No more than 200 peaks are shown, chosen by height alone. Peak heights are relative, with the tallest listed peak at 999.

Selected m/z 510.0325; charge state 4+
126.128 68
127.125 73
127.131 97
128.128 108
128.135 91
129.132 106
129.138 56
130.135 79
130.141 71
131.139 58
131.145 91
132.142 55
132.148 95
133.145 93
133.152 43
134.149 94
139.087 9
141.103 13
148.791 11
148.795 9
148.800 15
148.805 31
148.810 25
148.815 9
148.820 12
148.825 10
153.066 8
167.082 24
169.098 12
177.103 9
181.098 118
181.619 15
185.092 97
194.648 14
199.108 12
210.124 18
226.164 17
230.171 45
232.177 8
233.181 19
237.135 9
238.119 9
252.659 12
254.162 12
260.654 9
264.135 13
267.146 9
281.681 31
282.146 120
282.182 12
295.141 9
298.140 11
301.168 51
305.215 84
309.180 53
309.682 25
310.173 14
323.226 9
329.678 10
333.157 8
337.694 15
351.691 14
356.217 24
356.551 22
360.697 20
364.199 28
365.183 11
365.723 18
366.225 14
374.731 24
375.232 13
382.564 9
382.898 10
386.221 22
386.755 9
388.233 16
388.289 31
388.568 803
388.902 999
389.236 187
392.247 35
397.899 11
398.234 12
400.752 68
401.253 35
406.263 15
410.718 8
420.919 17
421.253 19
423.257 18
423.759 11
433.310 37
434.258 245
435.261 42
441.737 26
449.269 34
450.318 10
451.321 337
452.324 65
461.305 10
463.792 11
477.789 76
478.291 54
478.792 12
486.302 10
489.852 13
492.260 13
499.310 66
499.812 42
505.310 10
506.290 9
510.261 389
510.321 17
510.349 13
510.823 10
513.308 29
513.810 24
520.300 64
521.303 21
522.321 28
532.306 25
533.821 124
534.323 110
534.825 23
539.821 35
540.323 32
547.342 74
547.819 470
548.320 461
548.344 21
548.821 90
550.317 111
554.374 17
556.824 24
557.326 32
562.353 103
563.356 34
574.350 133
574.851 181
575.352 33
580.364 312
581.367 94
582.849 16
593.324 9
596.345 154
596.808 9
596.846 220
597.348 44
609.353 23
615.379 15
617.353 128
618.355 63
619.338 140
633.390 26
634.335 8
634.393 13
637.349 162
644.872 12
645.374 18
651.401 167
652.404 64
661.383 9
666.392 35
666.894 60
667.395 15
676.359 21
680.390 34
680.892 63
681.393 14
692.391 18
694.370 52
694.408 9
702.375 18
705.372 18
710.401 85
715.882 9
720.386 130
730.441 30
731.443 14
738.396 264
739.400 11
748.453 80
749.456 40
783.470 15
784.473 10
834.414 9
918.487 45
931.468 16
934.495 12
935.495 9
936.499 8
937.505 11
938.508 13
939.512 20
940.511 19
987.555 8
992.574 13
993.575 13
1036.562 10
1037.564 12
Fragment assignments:
126.128,tag reporter
127.125,tag reporter
127.131,tag reporter
128.128,tag reporter
128.135,tag reporter
129.132,tag reporter
129.138,tag reporter
130.135,tag reporter
130.141,tag reporter
131.139,tag reporter
131.145,tag reporter
132.142,tag reporter
132.148,tag reporter
133.145,tag reporter
133.152,tag reporter
134.149,tag reporter
226.164,y1++
281.681,y2-H2O++
282.182,y2-H2O++ iso1
298.140,int PAE
305.215,whole tag
365.723,y4-H2O++
366.225,y4-H2O++ iso1
374.731,y4++
375.232,y4++ iso1
400.752,b4++
401.253,b4++ iso1
406.263,a1
423.257,y5++
423.759,y5++ iso1
433.310,y1-H2O
434.258,b1
435.261,b1 iso1
451.321,y1
452.324,y1 iso1
477.789,b6++
478.291,b6++ iso1
478.792,b6++ iso2
513.308,b7++
513.810,b7++ iso1
547.342,b2
547.819,b8-H3PO4++
548.320,b8-H3PO4++ iso1
548.344,b2 iso1
548.821,b8-H3PO4++ iso2
562.353,y2-H2O
563.356,y2-H2O iso1
580.364,y2
581.367,y2 iso1
596.345,b9-H3PO4++
596.808,b8++
596.846,b9-H3PO4++ iso1
597.348,b9-H3PO4++ iso2
633.390,y3-H2O
634.393,y3-H2O iso1
644.872,b10-H3PO4++
645.374,b10-H3PO4++ iso1
651.401,y3
652.404,y3 iso1
680.390,b11-H3PO4++
730.441,y4-H2O
731.443,y4-H2O iso1
748.453,y4
749.456,y4 iso1
783.470,b4-NH3
784.473,b4-NH3 iso1
Top candidate: [+304.2071]-ELPRPGAS[+79.9663]PPAEK[+304.2071]
Chance of being right: 99%
Modified residues: a TMTpro tag on the N-terminus, phosphorylation on S8 and a TMTpro tag on K13
Precursor error: +2.7 ppm
Bond coverage: 10 of 12
Precursor neutral mass: 2036.101 Da
Residues the ladder does not order: P3-R4, P5-G6

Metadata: Species: Mus musculus. The study tests whether chronic continuous hypoxia (11% oxygen) prevents neurodegeneration in a mouse Parkinson's disease model made by intrastriatal injection of alpha-synuclein preformed fibrils, with alpha-synuclein monomer as the control. Substantia nigra proteomes and phosphoproteomes from four groups (monomer or fibril injection, each under normoxia or hypoxia) were quantified by TMTpro multiplexing. Experimental condition: strain: C57BL/6J; material: substantia nigra; extract: phosphopeptide enrichment (Fe-NTA); method: TMTpro multiplex, Orbitrap LC-MS/MS; mixed conditions: alpha-synuclein monomer or preformed fibril injection, normoxia (21% oxygen) or hypoxia (11% oxygen). Protease: trypsin. The data were collected using HCD fragmentation.